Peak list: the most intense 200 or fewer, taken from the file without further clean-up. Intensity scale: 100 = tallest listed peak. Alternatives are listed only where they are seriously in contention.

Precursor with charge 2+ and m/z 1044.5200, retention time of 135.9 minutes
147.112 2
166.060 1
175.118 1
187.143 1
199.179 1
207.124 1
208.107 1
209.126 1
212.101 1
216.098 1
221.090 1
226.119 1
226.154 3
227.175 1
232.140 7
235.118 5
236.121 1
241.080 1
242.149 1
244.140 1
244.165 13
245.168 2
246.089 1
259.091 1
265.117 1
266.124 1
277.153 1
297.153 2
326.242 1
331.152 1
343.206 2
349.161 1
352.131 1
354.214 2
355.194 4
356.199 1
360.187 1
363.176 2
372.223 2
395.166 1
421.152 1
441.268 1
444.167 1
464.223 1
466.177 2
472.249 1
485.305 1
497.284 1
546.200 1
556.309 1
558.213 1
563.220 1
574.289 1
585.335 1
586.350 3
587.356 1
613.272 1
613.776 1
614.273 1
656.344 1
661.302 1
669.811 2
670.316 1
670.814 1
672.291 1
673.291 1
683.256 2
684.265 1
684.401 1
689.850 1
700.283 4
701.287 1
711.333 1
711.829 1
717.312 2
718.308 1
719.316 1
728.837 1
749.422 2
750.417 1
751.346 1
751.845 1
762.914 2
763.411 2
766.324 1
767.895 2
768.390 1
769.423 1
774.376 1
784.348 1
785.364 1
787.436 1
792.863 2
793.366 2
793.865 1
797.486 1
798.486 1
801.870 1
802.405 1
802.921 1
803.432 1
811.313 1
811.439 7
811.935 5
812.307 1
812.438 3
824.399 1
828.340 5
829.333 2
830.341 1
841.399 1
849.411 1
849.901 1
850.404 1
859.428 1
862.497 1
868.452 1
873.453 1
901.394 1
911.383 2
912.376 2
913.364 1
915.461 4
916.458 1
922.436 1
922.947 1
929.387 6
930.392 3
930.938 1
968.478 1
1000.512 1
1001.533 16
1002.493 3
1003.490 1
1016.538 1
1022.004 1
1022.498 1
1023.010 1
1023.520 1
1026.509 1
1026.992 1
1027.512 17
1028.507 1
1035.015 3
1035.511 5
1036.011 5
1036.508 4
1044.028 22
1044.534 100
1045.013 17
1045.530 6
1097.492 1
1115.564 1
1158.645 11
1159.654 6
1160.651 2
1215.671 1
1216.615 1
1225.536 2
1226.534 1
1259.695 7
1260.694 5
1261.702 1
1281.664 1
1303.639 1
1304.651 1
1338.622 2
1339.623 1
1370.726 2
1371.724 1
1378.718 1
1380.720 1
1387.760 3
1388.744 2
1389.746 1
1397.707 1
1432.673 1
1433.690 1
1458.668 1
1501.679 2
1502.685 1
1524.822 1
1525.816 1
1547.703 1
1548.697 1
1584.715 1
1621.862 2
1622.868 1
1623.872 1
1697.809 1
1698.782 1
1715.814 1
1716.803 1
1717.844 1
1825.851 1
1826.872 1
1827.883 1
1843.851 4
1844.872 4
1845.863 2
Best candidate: YGMNPHQTPAQLYTLQPK at M+1
Est. probability: 90%
Competing matches: none
Modified residues: none
Monoisotopic mass: 2086.0306 Da
Matched intensity: 43%
Backbone bonds with an ion: 15 of 17
From protein: Bifunctional purine biosynthesis protein ATIC (ATIC, P31939)
Fragment assignments: 244.165 y2, 1158.645 y10, 1259.695 y11, 811.439 y14^2+, 1159.654 y10 isotope, 929.387 b8, 811.935 y14^2+ isotope, 828.340 b7, 1036.011 parent-H2O^2+ 2nd isotope, 235.118 int PH, 1260.694 y11 isotope, 1035.511 parent-H2O^2+ isotope, 1843.851 b16, 1036.508 parent-H2O^2+ 3rd isotope, 355.194 y3-NH3, 700.283 b6, 1035.015 parent-H2O^2+, 586.350 y5, 226.154 y2-H2O, 1387.760 y12, 812.438 y14^2+ 2nd isotope, 930.392 b8 isotope, 762.914 y13^2+, 792.863 b14-H2O^2+, 793.366 b14-H2O^2+ isotope, 363.176 int PHQ, 354.214 y3-H2O, 912.376 b8-NH3, 372.223 y3, 911.383 b8-H2O, 763.411 y13^2+ isotope, 749.422 y6, 1621.862 y14, 466.177 b4, 1225.536 b11, 669.811 b12^2+, 683.256 b6-NH3, 1501.679 b13, 1338.622 b12, 147.112 y1, 245.168 y2 isotope, 1370.726 y12-NH3, 1160.651 y10 2nd isotope, 297.153 int PAQ, 1502.685 b13 isotope, 1622.868 y14 isotope, 464.223 int PHQT, 801.870 b14^2+, 1226.534 b11 isotope, 1339.623 b12 isotope, 672.291 a6, 1715.814 b15, 802.921 y14-NH3^2+, 613.272 b11^2+, 751.346 b13^2+, 670.316 b12^2+ isotope, 701.287 b6 isotope, 546.200 b5-NH3, 1525.816 y13 isotope, 811.313 b7-NH3, 1716.803 b15 isotope, 485.305 y4, 1371.724 y12-NH3 isotope, 1261.702 y11 2nd isotope, 613.776 b11^2+ isotope, 850.404 b15-NH3^2+ isotope, 1524.822 y13, 922.436 b16^2+, 862.497 y7, 1698.782 b15-NH3, 1623.872 y14 2nd isotope, 587.356 y5 isotope, 849.411 b15-H2O^2+, 207.124 int PH-CO, 242.149 int QL, 661.302 b12-NH3^2+, 673.291 a6 isotope, 246.089 int MN, 1697.809 b15-H2O, 868.452 y15^2+, 266.124 int HQ, 1584.715 b14-H2O, 849.901 b15-NH3^2+, 684.265 b6-NH3 isotope, 1097.492 b10, 1825.851 b16-H2O, 221.090 b2, 277.153 int LY, 349.161 int NPH, 226.119 int QP, 614.273 b11^2+ 2nd isotope, 670.814 b12^2+ 2nd isotope, 352.131 b3, 793.865 b14-H2O^2+ 2nd isotope, 563.220 b5, 356.199 y3-NH3 isotope, 751.845 b13^2+ isotope, 901.394 a8, 236.121 int PH isotope, 212.101 int NP, 265.117 int YT

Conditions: Sample source (organism): Homo sapiens. Experimental condition: material: glioblastoma cell line cells. The data were collected using HCD fragmentation.